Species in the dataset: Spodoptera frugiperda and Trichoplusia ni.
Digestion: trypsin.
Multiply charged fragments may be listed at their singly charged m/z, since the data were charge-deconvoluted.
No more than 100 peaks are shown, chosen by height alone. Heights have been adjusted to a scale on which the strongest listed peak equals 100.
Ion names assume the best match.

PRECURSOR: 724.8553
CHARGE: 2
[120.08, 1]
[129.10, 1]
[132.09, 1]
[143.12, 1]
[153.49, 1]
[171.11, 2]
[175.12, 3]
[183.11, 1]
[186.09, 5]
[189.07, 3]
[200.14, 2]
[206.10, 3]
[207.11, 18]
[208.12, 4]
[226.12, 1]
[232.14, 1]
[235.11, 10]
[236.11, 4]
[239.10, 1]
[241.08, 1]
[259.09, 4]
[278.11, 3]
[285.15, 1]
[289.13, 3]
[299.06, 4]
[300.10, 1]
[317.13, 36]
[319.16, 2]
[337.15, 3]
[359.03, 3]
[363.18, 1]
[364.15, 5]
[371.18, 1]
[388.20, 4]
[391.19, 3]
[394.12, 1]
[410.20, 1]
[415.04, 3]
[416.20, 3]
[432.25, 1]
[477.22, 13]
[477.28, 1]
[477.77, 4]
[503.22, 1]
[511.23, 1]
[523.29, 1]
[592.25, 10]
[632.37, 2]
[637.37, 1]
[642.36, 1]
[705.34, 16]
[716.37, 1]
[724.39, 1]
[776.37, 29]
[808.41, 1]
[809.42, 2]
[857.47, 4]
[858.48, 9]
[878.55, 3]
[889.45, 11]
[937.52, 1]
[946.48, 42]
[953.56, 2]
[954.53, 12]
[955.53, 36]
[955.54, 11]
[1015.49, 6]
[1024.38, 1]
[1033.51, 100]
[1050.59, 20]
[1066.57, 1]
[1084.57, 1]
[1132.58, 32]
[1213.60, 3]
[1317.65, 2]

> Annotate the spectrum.
175.12 y1 +R, 232.14 y2 +G, 363.18 y3 +M, 477.22 y4 +N, 592.25 y5 +D, 705.34 y6 +I, 776.37 y7 +A, 889.45 y8 +L, 946.48 y9 +G, 1033.51 y10 +S, 1132.58 y11 +V, 1317.65 y13 +GQ, 189.07 b2 +MG, 317.13 b3 +Q, 416.20 b4 +V, 503.22 b5 +S, 857.47 b9, 1015.49 y10-H2O, 300.10 b3-NH3, 289.13 a3, 388.20 a4, 143.12 GL-CO internal, 171.11 GL internal, 186.09 GQ internal, 285.15 GQV internal

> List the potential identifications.
MGQVSGLAIDNMGR 0.99

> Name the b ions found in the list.
b2, b3, b4, b5 and b9.

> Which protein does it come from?
peptidylamidoglycolate lyase (LOC113501766, A0A7E5WED5, Trichoplusia ni), residues 73 to 86.

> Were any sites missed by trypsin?
No.

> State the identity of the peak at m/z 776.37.
m/z 776.37 is labelled y7, which refers to the last 7 residues (AIDNMGR), charge 1+.